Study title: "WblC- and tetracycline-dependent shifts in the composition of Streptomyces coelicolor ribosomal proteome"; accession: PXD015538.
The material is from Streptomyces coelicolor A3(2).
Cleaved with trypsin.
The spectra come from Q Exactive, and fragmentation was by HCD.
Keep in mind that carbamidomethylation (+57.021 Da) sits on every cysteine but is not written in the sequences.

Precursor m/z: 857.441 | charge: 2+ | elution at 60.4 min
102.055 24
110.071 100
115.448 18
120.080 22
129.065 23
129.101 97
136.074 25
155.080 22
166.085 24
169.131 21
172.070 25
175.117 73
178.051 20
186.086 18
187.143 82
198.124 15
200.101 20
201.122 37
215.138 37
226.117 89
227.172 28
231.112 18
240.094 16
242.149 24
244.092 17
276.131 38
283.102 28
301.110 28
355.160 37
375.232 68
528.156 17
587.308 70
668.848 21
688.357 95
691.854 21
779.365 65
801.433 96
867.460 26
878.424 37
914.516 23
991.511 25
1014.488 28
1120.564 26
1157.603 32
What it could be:
1) LSMPQENLITPDTVR, probability 0.99
PTMs: none
Calculated monoisotopic mass: 1712.8767 Da
Bonds covered: 9 of 14
Source protein: Ribonuclease (SCO6028, O69858)
Protein's organism: Streptomyces coelicolor
What each peak is:
102.055 24 immonium E
110.071 100 none
115.448 18 none
120.080 22 none
129.065 23 none
129.101 97 none
136.074 25 none
155.080 22 none
166.085 24 none
169.131 21 none
172.070 25 none
175.117 73 y1
178.051 20 none
186.086 18 none
187.143 82 none
198.124 15 none
200.101 20 none
201.122 37 b2
215.138 37 none
226.117 89 none
227.172 28 none
231.112 18 none
240.094 16 none
242.149 24 none
244.092 17 none
276.131 38 none
283.102 28 none
301.110 28 none
355.160 37 internal-PQE
375.232 68 y3
528.156 17 none
587.308 70 y5
668.848 21 none
688.357 95 y6
691.854 21 y12²⁺
779.365 65 none
801.433 96 y7
867.460 26 none
878.424 37 none
914.516 23 y8
991.511 25 none
1014.488 28 none
1120.564 26 none
1157.603 32 y10